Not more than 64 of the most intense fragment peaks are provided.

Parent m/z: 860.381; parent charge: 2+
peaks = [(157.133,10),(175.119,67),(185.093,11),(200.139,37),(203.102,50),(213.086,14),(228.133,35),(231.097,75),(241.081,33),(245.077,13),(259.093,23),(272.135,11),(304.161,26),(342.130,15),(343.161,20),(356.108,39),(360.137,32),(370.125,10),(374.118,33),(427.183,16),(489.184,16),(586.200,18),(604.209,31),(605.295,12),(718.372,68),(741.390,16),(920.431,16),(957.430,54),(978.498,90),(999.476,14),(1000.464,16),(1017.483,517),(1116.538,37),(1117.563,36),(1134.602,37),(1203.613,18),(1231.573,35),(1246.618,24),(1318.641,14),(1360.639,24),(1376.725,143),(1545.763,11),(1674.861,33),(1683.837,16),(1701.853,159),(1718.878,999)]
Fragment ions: 1017.483 is y9; 231.097 is b2; 718.372 is y6; 175.119 is y1; 203.102 is a2; 356.108 is internal EED-H2O; 1231.573 is y11; 374.118 is internal EED; 360.137 is b3; 604.209 is b5; 304.161 is y2; 586.200 is b5-H2O; 920.431 is y8; 489.184 is b4; 1000.464 is y9-NH3; 342.130 is b3-H2O; 213.086 is b2-H2O; 999.476 is y9-H2O
Candidate: TEEEDVPSDLTAEER
Conf.: confident, 99%
PTMs: none | Formula: C69H110N18O33 | Calculated mass: 1718.7483 Da | Matched intensity: 36% | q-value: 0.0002 | Precursor neutral mass: 1718.747 Da | Order not fixed by the main ion series: T1-E2, S8-D9, L10-E13

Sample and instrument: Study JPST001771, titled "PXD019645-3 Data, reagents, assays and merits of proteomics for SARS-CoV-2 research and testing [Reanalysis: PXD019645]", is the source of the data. Experimental condition: material: cells. Cleavage enzyme: trypsin. For these measurements the instrument was Orbitrap Fusion Lumos.